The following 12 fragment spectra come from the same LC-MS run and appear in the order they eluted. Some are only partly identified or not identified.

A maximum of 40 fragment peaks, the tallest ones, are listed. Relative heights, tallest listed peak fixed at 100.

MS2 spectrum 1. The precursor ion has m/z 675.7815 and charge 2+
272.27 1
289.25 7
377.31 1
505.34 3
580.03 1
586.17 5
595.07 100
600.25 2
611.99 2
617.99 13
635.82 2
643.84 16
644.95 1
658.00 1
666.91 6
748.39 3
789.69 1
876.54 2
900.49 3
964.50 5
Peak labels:
mz,ion
289.25,y(2) +NR
505.34,y(4) +SE
377.31,b(1) +(tmt)-M(ox)
876.54,y(9)-H3PO4
748.39,b(6)-H3PO4
964.50,b(8)-H3PO4
666.91,p-H2O^2
Peptide candidates: {"(tmt)-M(ox)SGSAS(ph)SENR": "uncertain", "(tmt)-M(ox)SGS(ph)ASSENR": "outside chance", "(tmt)-M(ox)S(ph)GSASSENR": "outside chance"}
Too few site-determining ions to place the modification firmly.
Protein match: Trans-Golgi network integral membrane protein 2 (TGOLN2, O43493)
Precursor neutral mass: 1349.548 Da

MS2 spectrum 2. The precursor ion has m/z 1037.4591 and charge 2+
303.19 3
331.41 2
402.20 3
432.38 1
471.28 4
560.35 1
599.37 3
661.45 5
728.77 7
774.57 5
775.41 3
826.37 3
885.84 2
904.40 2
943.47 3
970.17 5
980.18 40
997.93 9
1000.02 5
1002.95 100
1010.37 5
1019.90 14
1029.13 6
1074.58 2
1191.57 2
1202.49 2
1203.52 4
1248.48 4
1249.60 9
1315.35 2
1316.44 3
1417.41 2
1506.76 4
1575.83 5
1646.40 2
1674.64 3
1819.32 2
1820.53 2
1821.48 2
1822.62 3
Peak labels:
mz,ion
432.38,y(3) +EQR
560.35,y(4) +Q
661.45,y(5) +T
774.57,y(6) +L
1191.57,y(9) +C(cam)QE
1248.48,y(10) +G
331.41,b(1) +(tmt)-T
402.20,b(2) +A
826.37,b(5) +S(ph)QE
471.28,b(3)-H3PO4
599.37,b(4)-H3PO4
1202.49,b(9)-H3PO4
775.41,y(6) isotope
Peptide candidates: {"(tmt)-TAS(ph)QEGC(cam)QELTQEQR": "probable"}
Matched intensity: 13%
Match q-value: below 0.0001
Protein match: Peroxisomal ATPase PEX1 (PEX1, O43933)
Precursor neutral mass: 2072.904 Da

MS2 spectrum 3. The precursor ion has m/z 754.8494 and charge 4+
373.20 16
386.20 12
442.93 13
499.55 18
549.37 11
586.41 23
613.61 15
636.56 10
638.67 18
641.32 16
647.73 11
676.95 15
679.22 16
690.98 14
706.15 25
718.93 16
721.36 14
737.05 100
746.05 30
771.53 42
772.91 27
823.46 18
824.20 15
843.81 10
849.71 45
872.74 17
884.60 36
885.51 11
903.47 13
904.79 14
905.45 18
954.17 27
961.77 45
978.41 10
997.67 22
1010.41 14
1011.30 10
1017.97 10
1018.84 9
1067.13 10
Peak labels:
mz,ion
373.20,y(3) +PTR
872.74,y(13)^2
954.17,y(14)^2 +Y
636.56,y(14)^3
1010.41,y(15)^2 +L
1067.13,y(16)^2 +I
586.41,b(3) +(tmt)-LQD
771.53,b(5) +QG
884.60,b(6) +L
997.67,b(7) +I
706.15,b(10)^2 +LYH
978.41,y(8)-H3PO4
690.98,y(11)-H3PO4^2
823.46,y(13)-H3PO4^2
961.77,y(15)-H3PO4^2
1017.97,y(16)-H3PO4^2
849.71,y(20)^3 or b(19)-H3PO4^3
885.51,b(6) isotope
Peptide candidates: {"(tmt)-LQDQGLILYHQHQHSC(cam)C(cam)ES(ph)PTR": "probable", "(tmt)-LQDQGLILYHQHQHS(ph)C(cam)C(cam)ESPTR": "outside chance"}
Too few site-determining ions to place the modification firmly.
Matched intensity: 48%
Protein match: DNA-directed DNA/RNA polymerase mu (POLM, Q9NP87)
Precursor neutral mass: 3015.368 Da

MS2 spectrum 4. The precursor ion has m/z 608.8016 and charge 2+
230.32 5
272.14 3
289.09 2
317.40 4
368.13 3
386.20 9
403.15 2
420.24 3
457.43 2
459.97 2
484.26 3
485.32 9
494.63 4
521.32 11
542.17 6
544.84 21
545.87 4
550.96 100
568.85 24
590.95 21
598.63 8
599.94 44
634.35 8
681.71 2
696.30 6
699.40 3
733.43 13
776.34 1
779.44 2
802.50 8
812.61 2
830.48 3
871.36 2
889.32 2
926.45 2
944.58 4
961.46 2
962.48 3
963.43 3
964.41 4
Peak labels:
mz,ion
420.24,y(3) +MNR
521.32,y(4) +T
634.35,y(5) +L
733.43,y(6) +V
484.26,b(2) +(tmt)-SS(ph)
696.30,b(4) +VL
272.14,y(2)-NH3
403.15,y(3)-NH3
802.50,y(7)-H3PO4
386.20,b(2)-H3PO4
485.32,b(3)-H3PO4
699.40,b(5)-H3PO4
779.44,b(5)-H2O
830.48,b(6)-H3PO4
944.58,b(7)-H3PO4
599.94,p-H2O^2
Peptide candidates: {"(tmt)-SS(ph)VLTMNR": "probable", "(tmt)-S(ph)SVLTMNR": "outside chance"}
Too few site-determining ions to place the modification firmly.
Matched intensity: 37%
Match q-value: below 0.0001
Protein match: Origin recognition complex subunit 1 (ORC1, Q13415)
Precursor neutral mass: 1215.589 Da

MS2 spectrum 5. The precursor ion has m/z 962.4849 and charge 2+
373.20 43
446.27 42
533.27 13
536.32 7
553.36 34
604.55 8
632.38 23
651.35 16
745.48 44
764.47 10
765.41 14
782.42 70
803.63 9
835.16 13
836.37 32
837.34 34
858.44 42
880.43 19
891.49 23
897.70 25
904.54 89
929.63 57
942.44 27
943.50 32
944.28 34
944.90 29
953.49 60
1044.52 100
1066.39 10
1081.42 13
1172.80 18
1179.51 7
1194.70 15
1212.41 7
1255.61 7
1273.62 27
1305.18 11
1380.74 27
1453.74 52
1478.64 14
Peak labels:
mz,ion
373.20,y(3) +PTR
651.35,y(5) +PT(ph)
880.43,y(7) +QT
1066.39,y(9) +AD
1179.51,y(10) +I
1478.64,y(13) +SVI
446.27,b(2) +(tmt)-TD
533.27,b(3) +S
632.38,b(4) +V
745.48,b(5) +I
858.44,b(6) +I
929.63,b(7) +A
1044.52,b(8) +D
1172.80,b(9) +Q
1273.62,b(10) +T
536.32,y(4)-H2O
553.36,y(5)-H3PO4
782.42,y(7)-H3PO4
897.70,y(8)-H3PO4
1081.42,y(10)-H3PO4
1194.70,y(11)-H3PO4
1380.74,y(13)-H3PO4
1255.61,b(10)-H2O
1453.74,b(12)-H3PO4
604.55,a(4)
953.49,p-H2O^2
Peptide candidates: {"(tmt)-TDSVIIADQTPT(ph)PTR": "secure"}
Matched intensity: 69%
Protein match: Cyclic AMP-dependent transcription factor ATF-7 (ATF7, P17544)
Precursor neutral mass: 1922.955 Da

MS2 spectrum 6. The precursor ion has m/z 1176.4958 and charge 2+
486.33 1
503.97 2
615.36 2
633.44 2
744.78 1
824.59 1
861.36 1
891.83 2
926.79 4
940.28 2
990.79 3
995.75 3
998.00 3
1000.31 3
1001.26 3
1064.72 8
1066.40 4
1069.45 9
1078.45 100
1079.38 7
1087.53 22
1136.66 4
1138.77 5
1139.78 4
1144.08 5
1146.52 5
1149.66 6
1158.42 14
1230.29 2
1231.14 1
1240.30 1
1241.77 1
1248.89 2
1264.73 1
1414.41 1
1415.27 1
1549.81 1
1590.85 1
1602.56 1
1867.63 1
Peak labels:
mz,ion
990.79,y(8)
891.83,b(6)-H3PO4
1087.53,b(7)-NH3
1264.73,b(9)-H3PO4
Peptide candidates: {"(tmt)-RS(ph)VAVS(ph)DEEEVEEEAER": "probable"}
Matched intensity: 11%
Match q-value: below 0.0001
Protein match: ATPase MORC2 (MORC2, Q9Y6X9)
Precursor neutral mass: 2350.977 Da

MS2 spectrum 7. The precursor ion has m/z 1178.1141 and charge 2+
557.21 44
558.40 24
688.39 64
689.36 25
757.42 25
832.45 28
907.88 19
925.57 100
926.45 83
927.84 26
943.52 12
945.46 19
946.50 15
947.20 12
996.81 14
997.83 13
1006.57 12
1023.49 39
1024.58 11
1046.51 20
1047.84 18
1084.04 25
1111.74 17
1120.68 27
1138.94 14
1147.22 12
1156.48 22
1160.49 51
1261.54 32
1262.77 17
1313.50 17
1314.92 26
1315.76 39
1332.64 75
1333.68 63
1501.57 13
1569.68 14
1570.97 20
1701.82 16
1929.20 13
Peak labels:
mz,ion
688.39,y(4)
1023.49,y(7) +PAS(ph)
557.21,b(3) +(tmt)-VLD
832.45,b(6) +TSS
945.46,b(7) +L
1046.51,b(8) +T
1261.54,b(10) +QS
1332.64,b(11) +A
757.42,y(5)-H3PO4
925.57,y(7)-H3PO4
1156.48,b(9)-H2O
1569.68,b(14)-H3PO4
689.36,y(4) isotope
1024.58,y(7) isotope
1333.68,b(11) isotope
Peptide candidates: {"(tmt)-VLDTSSLTQSAPAS(ph)PTNK(tmt)": "secure"}
Matched intensity: 51%
Protein match: Regulatory-associated protein of mTOR (RPTOR, Q8N122)
Precursor neutral mass: 2354.214 Da

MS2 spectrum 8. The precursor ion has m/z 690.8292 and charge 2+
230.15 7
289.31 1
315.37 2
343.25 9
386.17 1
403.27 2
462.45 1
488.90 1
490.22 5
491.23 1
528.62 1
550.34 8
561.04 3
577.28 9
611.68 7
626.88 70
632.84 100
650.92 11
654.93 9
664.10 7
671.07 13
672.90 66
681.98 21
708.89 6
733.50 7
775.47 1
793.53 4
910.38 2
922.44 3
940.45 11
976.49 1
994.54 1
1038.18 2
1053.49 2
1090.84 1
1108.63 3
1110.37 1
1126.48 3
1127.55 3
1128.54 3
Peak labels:
mz,ion
550.34,y(5)
343.25,b(1) +(tmt)-L
490.22,b(2) +F
577.28,b(3) +S
664.10,b(4) +S
793.53,y(8)-H3PO4
940.45,y(9)-H3PO4
733.50,b(5)-H3PO4
994.54,b(7)-H3PO4
1108.63,b(9)-H3PO4
315.37,a(1)
681.98,p-H2O^2
491.23,b(2) isotope
Peptide candidates: {"(tmt)-LFSSS(ph)FNGGR": "favoured", "(tmt)-LFSS(ph)SFNGGR": "outside chance"}
Too few site-determining ions to place the modification firmly.
Protein match: E3 ubiquitin-protein ligase RNF10 (RNF10, Q8N5U6)
Precursor neutral mass: 1379.644 Da

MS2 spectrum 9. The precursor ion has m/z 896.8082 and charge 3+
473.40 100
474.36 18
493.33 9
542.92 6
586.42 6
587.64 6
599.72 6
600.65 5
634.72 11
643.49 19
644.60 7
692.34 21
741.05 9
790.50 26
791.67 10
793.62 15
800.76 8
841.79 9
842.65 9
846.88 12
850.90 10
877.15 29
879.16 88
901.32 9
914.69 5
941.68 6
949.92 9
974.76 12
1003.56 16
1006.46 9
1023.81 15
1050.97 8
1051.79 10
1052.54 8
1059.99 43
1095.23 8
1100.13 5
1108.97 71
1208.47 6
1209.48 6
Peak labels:
mz,ion
473.40,y(2) +PK(tmt)
586.42,y(3) +I
643.49,y(4) +G
790.50,y(5) +F
1006.46,y(7) +SE
1208.47,y(9) +SD
1051.79,y(17)^2
587.64,b(1) +(tmt)-K(tmt)
914.69,b(4) +VVE
493.33,b(5)^2 +A
542.92,b(6)^2 +V
741.05,b(9)^2 +NS(ph)D
841.79,b(11)^2 +SD
949.92,b(13)^2 +SE
1023.81,b(14)^2 +F
1108.97,b(16)^2 +GI
879.16,y(14)-H2O^2
634.72,b(8)-H3PO4^2
692.34,b(9)-H3PO4^2
901.32,b(13)-H3PO4^2
974.76,b(14)-H3PO4^2
1059.99,b(16)-H3PO4^2
474.36,y(2) isotope
644.60,y(4) isotope
791.67,y(5) isotope
Peptide candidates: {"(tmt)-K(tmt)VVEAVNS(ph)DSDSEFGIPK(tmt)": "probable", "(tmt)-K(tmt)VVEAVNSDS(ph)DSEFGIPK(tmt)": "outside chance"}
Too few site-determining ions to place the modification firmly.
Matched intensity: 78%
Protein match: DNA topoisomerase 2-beta (TOP2B, Q02880)
Precursor neutral mass: 2687.403 Da

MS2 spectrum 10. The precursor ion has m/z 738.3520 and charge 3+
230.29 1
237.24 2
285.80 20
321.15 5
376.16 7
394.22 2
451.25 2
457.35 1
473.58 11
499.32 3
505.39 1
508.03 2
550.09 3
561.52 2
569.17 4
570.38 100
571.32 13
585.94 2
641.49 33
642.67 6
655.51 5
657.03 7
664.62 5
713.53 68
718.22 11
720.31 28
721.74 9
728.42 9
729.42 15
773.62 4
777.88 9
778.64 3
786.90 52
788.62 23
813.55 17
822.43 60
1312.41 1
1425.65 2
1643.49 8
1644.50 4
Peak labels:
mz,ion
376.16,y(1) +K(tmt)
473.58,y(2) +P
570.38,y(3) +P
285.80,y(3)^2
641.49,y(4) +A
321.15,y(4)^2
788.62,y(5) +F
1312.41,b(9)
657.03,b(9)^2
1425.65,b(10) +L
713.53,b(10)^2
786.90,b(11)^2 +F
1643.49,b(12) +A
822.43,b(12)^2
499.32,y(7)-H2O^2
664.62,b(10)-H3PO4^2
777.88,b(11)-H2O^2
773.62,b(12)-H3PO4^2
813.55,b(12)-H2O^2
571.32,y(3) isotope
642.67,y(4) isotope
1644.50,b(12) isotope
Peptide candidates: {"(tmt)-T(ph)PSDDEEDNLFAPPK(tmt)": "uncertain", "(tmt)-TPS(ph)DDEEDNLFAPPK(tmt)": "uncertain"}
Too few site-determining ions to place the modification firmly.
Precursor neutral mass: 2212.034 Da

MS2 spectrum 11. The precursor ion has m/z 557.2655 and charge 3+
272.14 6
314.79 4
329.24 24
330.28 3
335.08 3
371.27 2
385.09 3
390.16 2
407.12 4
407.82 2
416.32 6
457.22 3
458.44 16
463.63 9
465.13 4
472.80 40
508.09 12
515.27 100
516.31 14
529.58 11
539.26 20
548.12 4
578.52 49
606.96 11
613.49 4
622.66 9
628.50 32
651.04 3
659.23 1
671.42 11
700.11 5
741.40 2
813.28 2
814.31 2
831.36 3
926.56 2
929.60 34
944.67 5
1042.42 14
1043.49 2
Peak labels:
mz,ion
272.14,y(2) +PR
329.24,y(3) +G
458.44,y(4) +E
515.27,y(5) +G
628.50,y(6) +L
314.79,y(6)^2
741.40,y(7) +L
371.27,y(7)^2
457.22,y(9)^2 +GD
390.16,b(1) +(tmt)-C(cam)
814.31,b(5)
929.60,b(6) +D
465.13,b(6)^2
1042.42,b(7) +L
578.52,b(8)^2 +L
606.96,b(9)^2 +G
671.42,b(10)^2 +E
659.23,b(4)-H3PO4
831.36,b(6)-H3PO4
416.32,b(6)-H3PO4^2
944.67,b(7)-H3PO4
472.80,b(7)-H3PO4^2
529.58,b(8)-H3PO4^2
622.66,b(10)-H3PO4^2
651.04,b(11)-H3PO4^2
516.31,y(5) isotope
1043.49,b(7) isotope
Peptide candidates: {"(tmt)-C(cam)SS(ph)LGDLLGEGPR": "uncertain", "(tmt)-C(cam)S(ph)SLGDLLGEGPR": "uncertain"}
Too few site-determining ions to place the modification firmly.
Protein match: Pleckstrin homology domain-containing family O member 2 (PLEKHO2, Q8TD55)
Precursor neutral mass: 1668.775 Da

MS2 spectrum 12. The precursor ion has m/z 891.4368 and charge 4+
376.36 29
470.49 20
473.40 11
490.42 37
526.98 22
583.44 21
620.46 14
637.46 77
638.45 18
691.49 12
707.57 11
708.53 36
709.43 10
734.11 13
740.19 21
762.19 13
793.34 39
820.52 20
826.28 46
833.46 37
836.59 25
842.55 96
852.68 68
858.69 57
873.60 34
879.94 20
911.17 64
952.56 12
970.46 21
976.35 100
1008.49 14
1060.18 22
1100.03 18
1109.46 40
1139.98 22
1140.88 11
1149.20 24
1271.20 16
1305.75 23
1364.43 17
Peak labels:
mz,ion
376.36,y(1) +K(tmt)
490.42,y(2) +N
637.46,y(3) +F
708.53,y(4) +A
836.59,y(5) +Q
873.60,y(14)^2
470.49,b(6)^2
526.98,b(7)^2 +L
762.19,b(11)^2
1008.49,b(15)^2
1149.20,b(18)^2 +PPS
1271.20,b(20)^2 +PF
1364.43,b(22)^2 +SV
473.40,y(2)-NH3
620.46,y(3)-NH3
691.49,y(4)-NH3
911.17,b(14)-H3PO4^2
1100.03,b(18)-H3PO4^2
1305.75,b(21)-H2O^2
583.44,b(8)^2 or a(3)
638.45,y(3) isotope
709.43,y(4) isotope
Peptide candidates: {"(tmt)-HEDEQALLDQNS(ph)QTPPPSPFSVQAFNK(tmt)": "uncertain", "(tmt)-HEDEQALLDQNSQT(ph)PPPSPFSVQAFNK(tmt)": "uncertain", "(tmt)-HEDEQALLDQNSQTPPPS(ph)PFSVQAFNK(tmt)": "outside chance"}
Too few site-determining ions to place the modification firmly.
Protein match: E3 ubiquitin-protein ligase MYCBP2 (MYCBP2, O75592)
Precursor neutral mass: 3561.718 Da

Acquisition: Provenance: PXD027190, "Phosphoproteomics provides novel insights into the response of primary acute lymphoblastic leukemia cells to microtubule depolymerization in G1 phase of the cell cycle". The sample originates from Homo sapiens. Sample details: strain: ALL-5 primary acute lymphoblastic leukemia cells; material: cells (G1 phase, elutriated); health: acute lymphoblastic leukemia; medium: Iscove's Modified Dulbecco's Medium with supplements; extract: phosphopeptide enriched (TiO2 and Fe-NTA). The protein sample was treated with trypsin for digestion. Measured on Orbitrap Fusion Lumos. Expect fragment mass errors of up to 0.5 m/z.